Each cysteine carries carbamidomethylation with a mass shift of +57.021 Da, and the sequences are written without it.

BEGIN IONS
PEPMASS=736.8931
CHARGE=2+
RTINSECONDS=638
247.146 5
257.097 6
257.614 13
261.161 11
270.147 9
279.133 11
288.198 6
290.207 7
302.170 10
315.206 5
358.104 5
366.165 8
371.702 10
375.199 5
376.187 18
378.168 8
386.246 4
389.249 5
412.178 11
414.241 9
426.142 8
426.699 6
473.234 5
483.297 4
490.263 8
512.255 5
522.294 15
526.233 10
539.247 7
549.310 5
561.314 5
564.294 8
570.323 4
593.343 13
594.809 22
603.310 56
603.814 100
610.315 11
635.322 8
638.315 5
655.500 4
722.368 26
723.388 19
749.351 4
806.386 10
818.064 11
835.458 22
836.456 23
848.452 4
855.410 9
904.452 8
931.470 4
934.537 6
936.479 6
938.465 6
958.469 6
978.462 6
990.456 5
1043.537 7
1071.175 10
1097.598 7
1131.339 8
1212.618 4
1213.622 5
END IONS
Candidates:
  FLDYVIEAAYLR (0.99)
Mods: none
Molecular formula: C71H105N15O19
Calculated monoisotopic mass: 1471.7711 Da
Error: +0.4 ppm
Intensity explained: 21%
Species: Acetivibrio thermocellus
Precursor neutral mass: 1471.772 Da
Interpreted peaks: y7 isotope at 836.456; y7 at 835.458; b3 at 376.187; y4 at 522.294; y5 at 593.343; b2 at 261.161; b4 at 539.247; y9 at 1097.598; y2 at 288.198; y8 at 934.537; y9++ at 549.310; y10 isotope at 1213.622; b5 at 638.315; y10 at 1212.618

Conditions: Origin (species): Acetivibrio thermocellus DSM 2360. Recorded for this sample: strain: DSM 2360; material: secretome; medium: MTC medium with cellobiose. Proteins were proteolysed with trypsin. Spectra from timsTOF HT.